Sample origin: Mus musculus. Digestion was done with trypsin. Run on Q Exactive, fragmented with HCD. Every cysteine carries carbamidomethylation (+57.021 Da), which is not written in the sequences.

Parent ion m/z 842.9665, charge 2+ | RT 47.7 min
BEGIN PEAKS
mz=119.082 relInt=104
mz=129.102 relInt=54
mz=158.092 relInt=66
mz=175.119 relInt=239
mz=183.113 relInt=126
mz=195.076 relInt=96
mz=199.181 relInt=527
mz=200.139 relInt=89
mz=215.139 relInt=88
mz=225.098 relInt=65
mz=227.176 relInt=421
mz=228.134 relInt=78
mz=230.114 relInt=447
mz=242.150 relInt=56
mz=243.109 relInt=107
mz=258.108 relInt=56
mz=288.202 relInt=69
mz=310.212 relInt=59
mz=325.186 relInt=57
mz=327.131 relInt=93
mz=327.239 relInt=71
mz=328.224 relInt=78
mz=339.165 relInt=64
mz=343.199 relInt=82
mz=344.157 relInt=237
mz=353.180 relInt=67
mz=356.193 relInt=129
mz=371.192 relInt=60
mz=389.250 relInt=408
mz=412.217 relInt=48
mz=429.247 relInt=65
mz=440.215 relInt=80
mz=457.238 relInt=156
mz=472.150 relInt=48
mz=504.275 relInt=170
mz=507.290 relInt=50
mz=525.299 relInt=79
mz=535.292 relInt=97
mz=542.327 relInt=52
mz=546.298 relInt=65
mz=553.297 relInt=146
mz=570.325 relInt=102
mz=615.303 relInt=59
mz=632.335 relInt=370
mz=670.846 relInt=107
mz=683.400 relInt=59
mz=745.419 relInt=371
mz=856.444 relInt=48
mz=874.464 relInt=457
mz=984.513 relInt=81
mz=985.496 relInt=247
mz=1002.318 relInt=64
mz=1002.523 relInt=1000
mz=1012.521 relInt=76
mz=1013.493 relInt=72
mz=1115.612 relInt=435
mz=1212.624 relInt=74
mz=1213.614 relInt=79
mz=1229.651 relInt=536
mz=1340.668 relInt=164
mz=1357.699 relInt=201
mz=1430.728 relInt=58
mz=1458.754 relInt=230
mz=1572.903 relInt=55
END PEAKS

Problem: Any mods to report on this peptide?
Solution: None to report.

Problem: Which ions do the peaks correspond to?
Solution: 175.119: y1+ +R | 288.202: y2+ +I | 389.250: y3+ +T | 504.275: y4+ +D | 632.335: y5+ +Q | 745.419: y6+ +I | 874.464: y7+ +E | 1002.523: y8+ +Q | 1115.612: y9+ +I | 1229.651: y10+ +N | 1357.699: y11+ +Q | 1458.754: y12+ +T | 227.176: b2+ +IL | 328.224: b3+ +T | 570.325: b5+ +QN | 158.092: y1-NH3+ | 615.303: y5-NH3+ | 856.444: y7-H2O+ | 984.513: y8-H2O+ | 985.496: y8-NH3+ | 1212.624: y10-NH3+ | 1340.668: y11-NH3+ | 670.846: y11-NH3++ | 310.212: b3-H2O+ | 553.297: b5-NH3+ | 199.181: a2+ | 542.327: a5+ | 200.139: NI-CO internal | 215.139: LT internal | 228.134: NI internal | 230.114: TQ internal | 242.150: IQ internal | 243.109: QN internal | 258.108: QE internal | 325.186: LTQ-H2O internal | 343.199: LTQ internal | 344.157: TQN internal | 353.180: IQE-H2O internal | 356.193: QNI internal | 371.192: IQE internal | 457.238: LTQN internal

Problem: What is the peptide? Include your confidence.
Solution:
1. ILTQNIQEIQDTIR 0.99

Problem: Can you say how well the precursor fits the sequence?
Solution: Expected m/z 842.9651; deviation +1.7 ppm.

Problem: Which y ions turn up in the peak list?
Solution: y1, y2, y3, y4, y5, y6, y7, y8, y9, y10, y11 and y12.

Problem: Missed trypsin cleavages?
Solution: Count: 0.